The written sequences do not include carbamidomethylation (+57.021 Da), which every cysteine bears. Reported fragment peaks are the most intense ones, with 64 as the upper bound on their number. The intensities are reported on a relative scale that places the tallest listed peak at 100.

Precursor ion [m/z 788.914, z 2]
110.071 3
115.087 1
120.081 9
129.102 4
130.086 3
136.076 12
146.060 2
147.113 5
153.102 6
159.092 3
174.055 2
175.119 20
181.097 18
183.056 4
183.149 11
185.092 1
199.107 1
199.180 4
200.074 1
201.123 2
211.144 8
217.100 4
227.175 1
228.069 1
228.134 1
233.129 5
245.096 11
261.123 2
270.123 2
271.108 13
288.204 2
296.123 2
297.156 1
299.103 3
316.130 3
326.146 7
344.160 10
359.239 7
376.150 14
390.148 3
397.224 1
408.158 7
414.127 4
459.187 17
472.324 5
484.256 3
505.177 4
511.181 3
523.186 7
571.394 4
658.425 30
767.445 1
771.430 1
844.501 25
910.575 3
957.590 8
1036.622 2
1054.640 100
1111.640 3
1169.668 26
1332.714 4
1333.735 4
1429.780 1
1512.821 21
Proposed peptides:
1. M(+15.99)PYDPLWSVIAIR (near certain)
Molecular formula: C74H113N17O19S
Calculated mass: 1575.8119 Da
Stretches of unproven order: none
Assignments:
- y9+, 1054.640
- y6+, 658.425
- y10+, 1169.668
- y7+, 844.501
- y1+, 175.119
- b2-CH4SO+, 181.097
- b4-CH4SO+, 459.187
- int. PYD, 376.150
- imm(Y), 136.076
- b2+, 245.096
- int. PL-CO, 183.149
- b3-CH4SO+, 344.160
- y8+, 957.590
- int. PL, 211.144
- y3+, 359.239
- b3+, 408.158
- b4+, 523.186
- y4+, 472.324
- int. PY-CO, 233.129
- y5+, 571.394
- b4-H2O+, 505.177
- a2+, 217.100
- b3-H2O+, 390.148
- int. PLWS, 484.256
- imm(W), 159.092
- y2+, 288.204
- int. PY, 261.123
- y9-H2O+, 1036.622
- int. PLW, 397.224
- y12+, 1429.780

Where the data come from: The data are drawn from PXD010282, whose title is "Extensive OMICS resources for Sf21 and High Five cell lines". Species listed for the study: Spodoptera frugiperda and Trichoplusia ni. Sample conditions: strain: Sf21; material: cells; extract: tryptic peptides, high pH reversed-phase prefractionated; method: MaxQuant Andromeda peak list, HCD FTMS. Digestion enzyme: trypsin. Peaks come from MaxQuant's processed lists, in which most multiply charged fragments are given as 1+.